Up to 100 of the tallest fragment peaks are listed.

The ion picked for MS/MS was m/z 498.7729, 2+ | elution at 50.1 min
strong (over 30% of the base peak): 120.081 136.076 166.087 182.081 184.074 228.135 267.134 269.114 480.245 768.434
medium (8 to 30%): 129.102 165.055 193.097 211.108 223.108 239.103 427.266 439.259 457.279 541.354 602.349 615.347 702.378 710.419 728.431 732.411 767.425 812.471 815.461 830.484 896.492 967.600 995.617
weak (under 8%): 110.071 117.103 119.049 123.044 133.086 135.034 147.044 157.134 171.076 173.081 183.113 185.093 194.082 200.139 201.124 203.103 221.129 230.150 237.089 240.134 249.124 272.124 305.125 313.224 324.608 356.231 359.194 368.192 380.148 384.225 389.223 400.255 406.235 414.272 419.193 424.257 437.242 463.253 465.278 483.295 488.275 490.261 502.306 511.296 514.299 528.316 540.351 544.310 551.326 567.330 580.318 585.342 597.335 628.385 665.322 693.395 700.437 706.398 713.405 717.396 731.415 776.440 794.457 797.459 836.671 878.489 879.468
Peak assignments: y1 182.081, y2 269.114, b2 230.150, b4 457.279, b5 544.310, b6 615.347, b7 728.431, b8 815.461, b6-H2O 597.335, b7-H2O 710.419, b8-H2O 797.459, a7 700.437, p-NH3++ 490.261, internal-SAIS 359.194, imm. Y 136.076
Possible sequences: {"TKNISAISY": "99%"}
PTMs: none
Formula: C44H73N11O15
Theoretical neutral mass: 995.5288 Da
Precursor mass error: +2.5 ppm
Intensity explained: 19%
Cleavages seen: 6 of 8
Protein match: RNA polymerase-associated protein RTF1 homolog (RTF1, Q92541)
Residues: 554-562
Organism: Homo sapiens
Measured neutral mass: 995.531 Da
Likely also present: VQKAISTTF (2+, m/z 497.78): y1 166.087, b2 228.135, y2 267.134, b3 356.231, b4 427.266, b5 540.351, y7 767.425

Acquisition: The biological material was derived from Homo sapiens. Note that the peptides were measured with no protease digestion. MS/MS acquired on Orbitrap Ascend.